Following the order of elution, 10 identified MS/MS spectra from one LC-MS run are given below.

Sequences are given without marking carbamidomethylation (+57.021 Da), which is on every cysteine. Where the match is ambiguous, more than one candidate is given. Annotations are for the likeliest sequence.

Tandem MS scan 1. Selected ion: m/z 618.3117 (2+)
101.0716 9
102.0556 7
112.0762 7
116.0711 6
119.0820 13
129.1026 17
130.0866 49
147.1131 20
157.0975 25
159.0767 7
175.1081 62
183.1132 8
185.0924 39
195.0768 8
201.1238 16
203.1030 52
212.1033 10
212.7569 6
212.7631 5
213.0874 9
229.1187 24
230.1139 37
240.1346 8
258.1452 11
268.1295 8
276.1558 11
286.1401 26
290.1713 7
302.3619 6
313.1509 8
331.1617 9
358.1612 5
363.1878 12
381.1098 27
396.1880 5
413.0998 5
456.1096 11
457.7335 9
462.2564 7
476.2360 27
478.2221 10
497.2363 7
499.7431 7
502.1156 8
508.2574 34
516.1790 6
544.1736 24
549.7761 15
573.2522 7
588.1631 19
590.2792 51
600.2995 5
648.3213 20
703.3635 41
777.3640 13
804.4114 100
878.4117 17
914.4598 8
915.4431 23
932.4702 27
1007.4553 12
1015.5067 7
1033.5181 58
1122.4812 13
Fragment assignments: imm(Q) 101.0716, imm(E) 102.0556, y1-18 129.1026, y1-17 130.0866, y1 147.1131, a2 175.1081, b2-18 185.0924, b2 203.1030, int(TQ-18) 212.1033, int(TQ) 230.1139, y2-18 258.1452, y2 276.1558, b3-18 286.1401, int(TTQ-18) 313.1509, int(TTQ) 331.1617, y8-18^2+ 457.7335, y4 476.2360, y9-18^2+ 508.2574, y5-17 573.2522, y5 590.2792, y6 703.3635, y7 804.4114, y8-18 914.4598, y8-17 915.4431, y8 932.4702, y9-18 1015.5067, y9 1033.5181
Candidate: TTTQTINGE[Methyl]EK (high)

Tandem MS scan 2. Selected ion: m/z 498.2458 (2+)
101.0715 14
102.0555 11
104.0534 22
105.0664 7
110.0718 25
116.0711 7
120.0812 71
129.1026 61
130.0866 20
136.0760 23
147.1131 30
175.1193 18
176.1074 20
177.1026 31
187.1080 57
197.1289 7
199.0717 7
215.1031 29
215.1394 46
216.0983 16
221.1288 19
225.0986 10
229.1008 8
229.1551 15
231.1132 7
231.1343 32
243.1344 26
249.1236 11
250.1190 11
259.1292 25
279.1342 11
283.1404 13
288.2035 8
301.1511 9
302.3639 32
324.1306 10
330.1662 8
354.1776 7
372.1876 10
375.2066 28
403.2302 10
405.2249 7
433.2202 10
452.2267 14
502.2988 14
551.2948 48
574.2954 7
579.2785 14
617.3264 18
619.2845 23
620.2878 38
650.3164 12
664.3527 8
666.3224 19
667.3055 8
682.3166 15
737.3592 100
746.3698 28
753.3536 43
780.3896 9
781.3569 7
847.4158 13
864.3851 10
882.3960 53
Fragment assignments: imm(E) 102.0555, imm(Y) 136.0760, a2 215.1394, b2 243.1344, b3 330.1662, y3 452.2267, y4 551.2948, y5 666.3224, y6 753.3536, y7-18 864.3851, y7 882.3960
Candidate: IESDVNRY (very high)

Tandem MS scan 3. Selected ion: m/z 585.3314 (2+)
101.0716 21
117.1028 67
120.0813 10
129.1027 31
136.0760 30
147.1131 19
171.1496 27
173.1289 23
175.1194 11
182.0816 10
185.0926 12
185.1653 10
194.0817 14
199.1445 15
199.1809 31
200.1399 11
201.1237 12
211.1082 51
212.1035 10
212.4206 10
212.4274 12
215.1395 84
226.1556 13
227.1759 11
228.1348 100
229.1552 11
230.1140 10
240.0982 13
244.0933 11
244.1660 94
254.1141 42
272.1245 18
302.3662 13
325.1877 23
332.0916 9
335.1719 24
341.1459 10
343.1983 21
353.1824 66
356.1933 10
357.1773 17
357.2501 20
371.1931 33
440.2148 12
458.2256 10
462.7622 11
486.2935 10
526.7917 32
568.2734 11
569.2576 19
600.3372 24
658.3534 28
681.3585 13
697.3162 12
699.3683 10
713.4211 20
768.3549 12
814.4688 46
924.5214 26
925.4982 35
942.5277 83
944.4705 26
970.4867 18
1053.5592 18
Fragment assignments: imm(Q) 101.0716, y1-18 129.1027, y1 147.1131, a2 200.1399, b2-17 211.1082, y2-18 226.1556, b2 228.1348, y2 244.1660, int(QTL-18) 325.1877, int(QTL) 343.1983, b3 356.1933, int(LNQ[Deamidated]) 357.1773, y3 357.2501, b4-17 440.2148, int(TLNQ[Deamidated]) 458.2256, y8-18^2+ 462.7622, y4 486.2935, y9-18^2+ 526.7917, y5 600.3372, y6 713.4211, y7 814.4688, y8-18 924.5214, y8-17 925.4982, y8 942.5277, y9-17 1053.5592
Candidate: VQQTLNQ[Deamidated]LPK (high)

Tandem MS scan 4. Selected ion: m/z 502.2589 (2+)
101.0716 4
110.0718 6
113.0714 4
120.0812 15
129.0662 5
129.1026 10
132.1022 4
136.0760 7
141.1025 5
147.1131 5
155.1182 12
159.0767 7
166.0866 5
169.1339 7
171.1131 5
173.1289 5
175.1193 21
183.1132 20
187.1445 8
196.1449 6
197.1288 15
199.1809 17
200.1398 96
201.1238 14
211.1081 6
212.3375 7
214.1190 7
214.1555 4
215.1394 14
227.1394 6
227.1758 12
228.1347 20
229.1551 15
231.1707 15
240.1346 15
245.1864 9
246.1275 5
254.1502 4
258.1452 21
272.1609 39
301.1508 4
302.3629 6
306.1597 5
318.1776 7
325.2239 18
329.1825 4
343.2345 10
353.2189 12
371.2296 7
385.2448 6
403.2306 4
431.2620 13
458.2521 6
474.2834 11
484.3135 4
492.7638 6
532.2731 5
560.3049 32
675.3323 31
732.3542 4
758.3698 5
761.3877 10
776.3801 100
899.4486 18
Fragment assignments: y1 175.1193, int(LT-28) 187.1445, int(LT-18) 197.1288, a2 200.1398, b2-17 211.1081, int(LT) 215.1394, b2 228.1347, y2-17 301.1508, y2 318.1776, b3 329.1825, y3 431.2620, y4 560.3049, y5 675.3323, y6-18 758.3698, y6 776.3801
Candidate: NLTDELE[Methyl]R (high)

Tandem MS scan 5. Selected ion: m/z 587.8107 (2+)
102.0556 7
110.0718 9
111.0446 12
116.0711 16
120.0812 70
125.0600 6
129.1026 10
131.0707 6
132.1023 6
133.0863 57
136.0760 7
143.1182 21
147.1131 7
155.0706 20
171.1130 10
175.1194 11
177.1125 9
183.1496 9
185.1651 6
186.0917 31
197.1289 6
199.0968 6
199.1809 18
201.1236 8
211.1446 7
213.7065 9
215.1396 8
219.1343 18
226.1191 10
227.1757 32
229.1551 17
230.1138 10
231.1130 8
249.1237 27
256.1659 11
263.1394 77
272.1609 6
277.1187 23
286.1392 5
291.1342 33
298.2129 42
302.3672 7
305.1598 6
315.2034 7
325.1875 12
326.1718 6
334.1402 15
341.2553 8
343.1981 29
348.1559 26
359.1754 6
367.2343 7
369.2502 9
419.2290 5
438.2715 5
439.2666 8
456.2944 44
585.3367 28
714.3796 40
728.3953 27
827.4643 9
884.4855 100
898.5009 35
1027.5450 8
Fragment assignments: imm(E) 102.0556, imm(F) 120.0812, y1 175.1194, a2 263.1394, b2 291.1342, b3 348.1559, y4-17 439.2666, y4 456.2944, y5 585.3367, y6 714.3796, y7 827.4643, y8 884.4855, y9 1027.5450
Candidate: FE[Methyl]GIEEPLAR (high)

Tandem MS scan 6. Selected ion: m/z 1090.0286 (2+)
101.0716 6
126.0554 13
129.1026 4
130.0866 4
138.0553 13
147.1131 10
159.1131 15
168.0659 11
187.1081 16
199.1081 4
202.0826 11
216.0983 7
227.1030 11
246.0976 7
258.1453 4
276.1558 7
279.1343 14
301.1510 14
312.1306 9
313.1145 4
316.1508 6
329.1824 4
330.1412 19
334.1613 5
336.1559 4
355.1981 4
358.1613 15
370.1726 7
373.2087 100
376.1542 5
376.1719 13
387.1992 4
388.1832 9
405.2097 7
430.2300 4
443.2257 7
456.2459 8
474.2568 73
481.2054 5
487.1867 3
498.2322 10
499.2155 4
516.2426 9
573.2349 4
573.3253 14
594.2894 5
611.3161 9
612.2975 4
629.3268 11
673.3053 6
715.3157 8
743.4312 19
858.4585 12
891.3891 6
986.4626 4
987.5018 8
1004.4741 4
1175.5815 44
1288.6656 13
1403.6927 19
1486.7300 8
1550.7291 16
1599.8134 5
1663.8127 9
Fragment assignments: imm(Q) 101.0716, y1-18 129.1026, y1-17 130.0866, y1 147.1131, a2 159.1131, b2 187.1081, int(TP) 199.1081, int(NS) 202.0826, int(SQ) 216.0983, int(PE) 227.1030, y2-18 258.1453, y2 276.1558, b3 301.1510, int(NSQ-18) 312.1306, int(DLS) 316.1508, int(SQL) 329.1824, int(NSQ) 330.1412, y3-18 355.1981, b4-18 370.1726, y3 373.2087, int(LM[Oxidation]D) 376.1542, b4 388.1832, int(NSQL) 443.2257, y4-18 456.2459, y4 474.2568, b5-18 498.2322, b5-17 499.2155, b5 516.2426, y5 573.3253, b6-18 611.3161, b6-17 612.2975, b6 629.3268, y7 743.4312, y8 858.4585, b8 891.3891, b9-18 986.4626, y9 987.5018, b9 1004.4741, y11 1175.5815, y12 1288.6656, y13 1403.6927, y14-64 1486.7300, y14 1550.7291, y15-64 1599.8134, y15 1663.8127
Candidate: SVNSQLM[Oxidation]DLSTEDGLVTPEK (very high)

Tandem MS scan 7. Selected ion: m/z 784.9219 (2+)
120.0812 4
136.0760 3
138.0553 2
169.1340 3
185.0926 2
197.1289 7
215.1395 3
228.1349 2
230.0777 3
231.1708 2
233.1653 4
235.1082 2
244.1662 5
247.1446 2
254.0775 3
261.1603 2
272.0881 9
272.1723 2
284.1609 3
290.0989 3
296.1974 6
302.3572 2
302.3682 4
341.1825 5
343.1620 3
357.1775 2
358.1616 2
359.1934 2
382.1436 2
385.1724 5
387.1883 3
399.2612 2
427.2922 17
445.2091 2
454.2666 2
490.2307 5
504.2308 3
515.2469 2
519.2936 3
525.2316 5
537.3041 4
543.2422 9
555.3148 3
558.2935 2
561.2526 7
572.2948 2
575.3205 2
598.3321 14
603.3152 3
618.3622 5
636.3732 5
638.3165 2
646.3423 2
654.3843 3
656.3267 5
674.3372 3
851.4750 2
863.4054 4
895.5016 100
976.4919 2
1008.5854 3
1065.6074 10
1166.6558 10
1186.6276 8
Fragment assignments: int(PS) 185.0926, int(IT-18) 197.1289, int(IT) 215.1395, b3-18 272.0881, y2 272.1723, b3 290.0989, int(SITG) 359.1934, b4-18 385.1724, b5 504.2308, b6-18 543.2422, b6 561.2526, y12-17^2+ 575.3205, y6 598.3321, a7 646.3423, b7-18 656.3267, b7 674.3372, y9 895.5016, y10 1008.5854, y11 1065.6074, y12 1166.6558
Candidate: DSSITGIPSIPGATPR (high)

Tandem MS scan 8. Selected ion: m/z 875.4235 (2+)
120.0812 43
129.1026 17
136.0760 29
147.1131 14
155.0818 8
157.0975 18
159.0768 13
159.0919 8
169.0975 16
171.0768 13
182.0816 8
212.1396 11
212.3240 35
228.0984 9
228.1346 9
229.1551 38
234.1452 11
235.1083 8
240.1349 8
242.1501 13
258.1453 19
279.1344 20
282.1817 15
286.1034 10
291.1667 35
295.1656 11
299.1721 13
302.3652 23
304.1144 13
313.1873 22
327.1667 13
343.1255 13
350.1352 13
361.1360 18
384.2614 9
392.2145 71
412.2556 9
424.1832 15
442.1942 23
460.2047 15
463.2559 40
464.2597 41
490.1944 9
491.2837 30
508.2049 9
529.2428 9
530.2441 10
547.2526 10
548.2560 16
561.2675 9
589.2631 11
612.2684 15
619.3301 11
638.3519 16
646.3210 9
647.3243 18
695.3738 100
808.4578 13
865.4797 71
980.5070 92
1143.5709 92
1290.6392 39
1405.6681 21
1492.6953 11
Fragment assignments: imm(F) 120.0812, a2 129.1026, imm(Y) 136.0760, y1 147.1131, b2 157.0975, int(GT) 159.0768, int(GIG) 228.1346, y2 234.1452, b3-18 240.1349, b3 258.1453, int(TSD-18) 286.1034, y3 291.1667, int(TSD) 304.1144, b4-18 327.1667, int(SDF) 350.1352, int(GTSD) 361.1360, y4 392.2145, b5-18 442.1942, b5 460.2047, y5 491.2837, b6-18 589.2631, y6 638.3519, y7 695.3738, y8 808.4578, y9 865.4797, y10 980.5070, y11 1143.5709, y12 1290.6392, y13 1405.6681, y14 1492.6953
Candidate: VGTSDFYDGIGFVTGSK (very high)

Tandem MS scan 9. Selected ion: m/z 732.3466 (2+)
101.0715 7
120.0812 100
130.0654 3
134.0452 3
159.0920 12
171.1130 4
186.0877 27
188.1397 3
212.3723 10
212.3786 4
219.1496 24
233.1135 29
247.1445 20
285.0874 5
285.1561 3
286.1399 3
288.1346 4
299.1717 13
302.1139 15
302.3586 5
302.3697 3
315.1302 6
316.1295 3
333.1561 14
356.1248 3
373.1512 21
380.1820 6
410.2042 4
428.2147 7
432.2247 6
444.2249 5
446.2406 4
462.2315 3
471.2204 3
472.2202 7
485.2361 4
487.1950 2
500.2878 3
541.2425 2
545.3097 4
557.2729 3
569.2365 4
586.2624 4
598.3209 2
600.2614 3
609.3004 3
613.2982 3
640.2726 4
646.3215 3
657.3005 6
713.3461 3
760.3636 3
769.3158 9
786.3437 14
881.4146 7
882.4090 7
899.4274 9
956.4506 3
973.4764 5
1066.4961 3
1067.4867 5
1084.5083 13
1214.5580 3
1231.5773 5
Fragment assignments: imm(Q) 101.0715, imm(F) 120.0812, y1 134.0452, imm(W) 159.0920, int(AV) 171.1130, int(NA) 186.0877, int(FV-28) 219.1496, y2 233.1135, int(FV) 247.1445, int(AVN) 285.1561, int(DAV) 286.1399, int(LGQ) 299.1717, b2 302.1139, int(NAE) 315.1302, int(GQF) 333.1561, b3 373.1512, y3 380.1820, int(NAEL) 428.2147, int(GQFV) 432.2247, a4 444.2249, int(LGQF) 446.2406, b4 472.2202, b5-17 569.2365, b5 586.2624, b6-17 640.2726, b6 657.3005, b7-17 769.3158, b7 786.3437, b8-18 881.4146, b8-17 882.4090, b8 899.4274, b9 956.4506, b10-18 1066.4961, b10-17 1067.4867, b10 1084.5083, b11-17 1214.5580, b11 1231.5773
Candidate: WDAVNAELGQFVD (very high)

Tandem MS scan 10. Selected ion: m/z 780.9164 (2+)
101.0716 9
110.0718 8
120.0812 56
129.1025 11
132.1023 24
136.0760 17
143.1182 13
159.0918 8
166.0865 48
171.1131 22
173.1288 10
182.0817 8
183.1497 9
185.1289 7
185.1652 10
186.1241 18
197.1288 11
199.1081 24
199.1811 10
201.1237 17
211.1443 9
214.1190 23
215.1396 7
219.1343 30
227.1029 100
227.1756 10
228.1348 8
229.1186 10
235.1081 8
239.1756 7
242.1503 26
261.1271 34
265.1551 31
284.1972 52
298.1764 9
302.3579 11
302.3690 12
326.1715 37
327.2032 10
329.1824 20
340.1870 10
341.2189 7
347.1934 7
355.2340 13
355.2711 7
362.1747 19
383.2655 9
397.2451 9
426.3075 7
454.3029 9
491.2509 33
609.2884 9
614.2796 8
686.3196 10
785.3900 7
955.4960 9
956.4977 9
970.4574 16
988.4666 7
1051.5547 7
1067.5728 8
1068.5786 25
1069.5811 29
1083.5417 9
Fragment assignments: imm(Q) 101.0716, y1 132.1023, b2-64 197.1288, y2-18 201.1237, y2 219.1343, b2 261.1271, b3-64 298.1764, y3-18 329.1824, y3 347.1934, b3 362.1747, b9-18 970.4574, b9 988.4666, b10-18 1083.5417
Candidate: M[Oxidation]LTPLEEGTILQSL (high)

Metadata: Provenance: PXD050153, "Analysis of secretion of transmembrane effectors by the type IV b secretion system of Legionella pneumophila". Sample species: Legionella pneumophila. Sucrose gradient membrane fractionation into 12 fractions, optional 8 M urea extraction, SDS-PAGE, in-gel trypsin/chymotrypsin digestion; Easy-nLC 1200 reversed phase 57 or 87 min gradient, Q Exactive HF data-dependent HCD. For digestion, trypsin was used. The fragmentation method was HCD.